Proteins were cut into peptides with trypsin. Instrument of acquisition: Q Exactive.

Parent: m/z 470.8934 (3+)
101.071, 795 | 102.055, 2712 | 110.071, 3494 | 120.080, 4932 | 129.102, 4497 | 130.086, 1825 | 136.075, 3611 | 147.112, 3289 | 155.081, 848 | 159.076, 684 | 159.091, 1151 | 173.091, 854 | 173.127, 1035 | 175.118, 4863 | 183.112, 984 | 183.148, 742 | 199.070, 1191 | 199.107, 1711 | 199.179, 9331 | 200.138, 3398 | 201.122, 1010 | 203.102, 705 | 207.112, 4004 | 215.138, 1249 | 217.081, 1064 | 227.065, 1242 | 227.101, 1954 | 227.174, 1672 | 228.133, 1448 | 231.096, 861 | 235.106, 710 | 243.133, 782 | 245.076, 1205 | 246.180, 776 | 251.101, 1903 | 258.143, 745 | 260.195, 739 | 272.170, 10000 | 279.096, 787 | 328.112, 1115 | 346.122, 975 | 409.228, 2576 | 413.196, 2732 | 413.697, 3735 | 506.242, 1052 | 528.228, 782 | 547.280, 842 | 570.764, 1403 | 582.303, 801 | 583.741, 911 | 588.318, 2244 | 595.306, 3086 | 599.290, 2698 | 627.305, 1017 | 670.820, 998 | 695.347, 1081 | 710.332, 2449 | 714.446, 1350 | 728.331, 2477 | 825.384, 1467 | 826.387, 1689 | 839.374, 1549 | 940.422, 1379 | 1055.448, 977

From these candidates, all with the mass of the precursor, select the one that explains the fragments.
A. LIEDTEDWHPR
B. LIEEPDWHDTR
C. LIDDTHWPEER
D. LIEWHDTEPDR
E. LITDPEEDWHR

A. Series b and y, matched ions: 10 for A, 5 for B, 3 for C, 4 for D and 2 for E.

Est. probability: 0.99
Annotation:
ion	m/z
imm. E	102.055
imm. H	110.071
imm. W	159.091
y1	175.118
a2	199.179
b2	227.174
y2	272.170
internal EDT-18	328.112
internal EDT	346.122
y3	409.228
y8^2	528.228
y9-18^2	583.741
y4	595.306
y5	710.332
y6	839.374
y7	940.422
y8	1055.448